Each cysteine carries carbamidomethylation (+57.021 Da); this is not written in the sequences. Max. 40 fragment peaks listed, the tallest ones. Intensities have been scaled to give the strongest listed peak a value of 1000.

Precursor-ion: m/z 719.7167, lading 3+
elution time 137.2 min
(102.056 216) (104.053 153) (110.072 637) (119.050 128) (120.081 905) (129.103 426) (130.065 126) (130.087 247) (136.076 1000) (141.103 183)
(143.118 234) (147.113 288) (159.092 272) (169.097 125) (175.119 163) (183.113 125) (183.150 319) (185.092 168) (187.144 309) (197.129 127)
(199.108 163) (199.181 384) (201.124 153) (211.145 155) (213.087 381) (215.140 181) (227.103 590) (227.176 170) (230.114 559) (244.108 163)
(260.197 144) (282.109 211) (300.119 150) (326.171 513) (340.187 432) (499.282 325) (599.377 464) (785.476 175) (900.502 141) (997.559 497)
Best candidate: LIGWMPIDYAPDSVPEIIK 90%
Chemical formula: C102H157N21O28S
Monoisotopic mass: 2156.1228 Da
Matched intensity: 54%
Residues whose order the peaks leave open: G3-A10, S13-V14, P15-E16
Labelled peaks:
E immonium 102.06
M immonium 104.05
y1-H2O 129.10
y1-NH3 130.09
Y immonium 136.08
y1 147.11
W immonium 159.09
y3^2+ 187.14
a2 199.18
b2 227.18
y2 260.20
internal-PDS-H2O 282.11
internal-PDS 300.12
internal-PID 326.17
internal-PEI 340.19
y9^2+ 499.28
y5 599.38
y7 785.48
y8 900.50
y9 997.56

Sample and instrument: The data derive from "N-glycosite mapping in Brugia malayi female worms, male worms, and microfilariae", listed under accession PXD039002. Sample organism: Brugia malayi. The sample: material: microfilariae; time: microfilariae; treatment: PNGase F deglycosylation in 18O water; extract: total tryptic peptides (no enrichment). The proteins underwent trypsin digestion. Acquisition details: instrument Q Exactive, fragmentation HCD.